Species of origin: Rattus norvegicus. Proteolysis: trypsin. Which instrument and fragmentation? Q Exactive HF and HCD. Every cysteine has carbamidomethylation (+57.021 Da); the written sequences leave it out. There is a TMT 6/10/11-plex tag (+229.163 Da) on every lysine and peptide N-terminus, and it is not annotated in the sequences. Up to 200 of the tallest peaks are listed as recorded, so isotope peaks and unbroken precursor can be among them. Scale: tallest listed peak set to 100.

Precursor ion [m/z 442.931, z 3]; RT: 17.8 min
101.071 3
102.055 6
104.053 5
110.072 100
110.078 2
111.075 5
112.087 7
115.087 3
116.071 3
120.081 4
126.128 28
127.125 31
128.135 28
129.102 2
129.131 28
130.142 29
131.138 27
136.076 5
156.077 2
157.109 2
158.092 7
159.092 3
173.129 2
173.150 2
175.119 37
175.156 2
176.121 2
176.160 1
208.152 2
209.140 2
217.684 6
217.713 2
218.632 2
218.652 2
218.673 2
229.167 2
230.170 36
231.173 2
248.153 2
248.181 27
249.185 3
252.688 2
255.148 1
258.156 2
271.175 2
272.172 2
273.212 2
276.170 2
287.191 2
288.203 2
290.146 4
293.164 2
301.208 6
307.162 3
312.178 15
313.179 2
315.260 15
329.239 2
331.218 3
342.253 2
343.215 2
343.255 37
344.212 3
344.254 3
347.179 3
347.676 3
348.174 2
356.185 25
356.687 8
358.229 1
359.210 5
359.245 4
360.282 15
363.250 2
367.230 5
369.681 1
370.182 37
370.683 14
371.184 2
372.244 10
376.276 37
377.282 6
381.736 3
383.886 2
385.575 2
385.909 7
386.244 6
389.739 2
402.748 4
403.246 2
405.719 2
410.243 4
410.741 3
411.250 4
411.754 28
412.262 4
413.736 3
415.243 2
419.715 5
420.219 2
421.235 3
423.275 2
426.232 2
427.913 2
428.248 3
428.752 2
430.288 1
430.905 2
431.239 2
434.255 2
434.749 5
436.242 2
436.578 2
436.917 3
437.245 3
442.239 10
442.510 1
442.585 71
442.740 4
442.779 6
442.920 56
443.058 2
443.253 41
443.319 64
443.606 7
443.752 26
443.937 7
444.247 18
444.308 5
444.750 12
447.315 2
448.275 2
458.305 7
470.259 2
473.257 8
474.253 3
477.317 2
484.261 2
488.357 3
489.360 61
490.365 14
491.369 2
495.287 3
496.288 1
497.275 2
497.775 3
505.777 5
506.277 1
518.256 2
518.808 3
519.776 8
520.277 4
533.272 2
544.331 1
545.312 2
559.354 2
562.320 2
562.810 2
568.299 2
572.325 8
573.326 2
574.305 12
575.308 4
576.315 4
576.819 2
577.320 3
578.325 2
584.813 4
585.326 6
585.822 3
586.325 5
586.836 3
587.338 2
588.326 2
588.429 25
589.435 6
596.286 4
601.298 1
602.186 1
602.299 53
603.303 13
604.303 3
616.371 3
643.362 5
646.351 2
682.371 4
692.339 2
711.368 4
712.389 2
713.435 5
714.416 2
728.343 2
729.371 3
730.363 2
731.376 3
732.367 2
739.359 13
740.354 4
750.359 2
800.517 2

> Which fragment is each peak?
102.06 is imm. E, 110.07 is imm. H, 111.08 is imm. H 13C, 126.13 is tag reporter, 127.13 is tag reporter, 128.14 is tag reporter, 129.13 is tag reporter, 130.14 is tag reporter, 131.14 is tag reporter, 230.17 is cleaved tag, 231.17 is cleaved tag 13C, 331.22 is a(1), 359.21 is b(1), 363.25 is y(4)²⁺, 370.18 is b(4)²⁺, 370.68 is b(4)²⁺ 13C, 371.18 is b(4)²⁺ 13C2, 376.28 is y(1), 377.28 is y(1) 13C, 419.72 is b(5)²⁺, 420.22 is b(5)²⁺ 13C, 473.26 is b(2), 489.36 is y(2), 490.37 is y(2) 13C, 491.37 is y(2) 13C2, 574.31 is a(3), 575.31 is a(3) 13C, 588.43 is y(3), 589.44 is y(3) 13C, 602.30 is b(3), 603.30 is b(3) 13C, 604.30 is b(3) 13C2, 711.37 is a(4), 739.36 is b(4)

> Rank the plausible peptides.
ENEHVLK (prob. 0.98)

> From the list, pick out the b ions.
b1, b2, b3, b4 and b5.

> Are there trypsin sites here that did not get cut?
No, none.

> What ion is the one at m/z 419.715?
The ion at m/z 419.715 is b(5)²⁺, corresponding to the first 5 residues (ENEHV), charge 2+.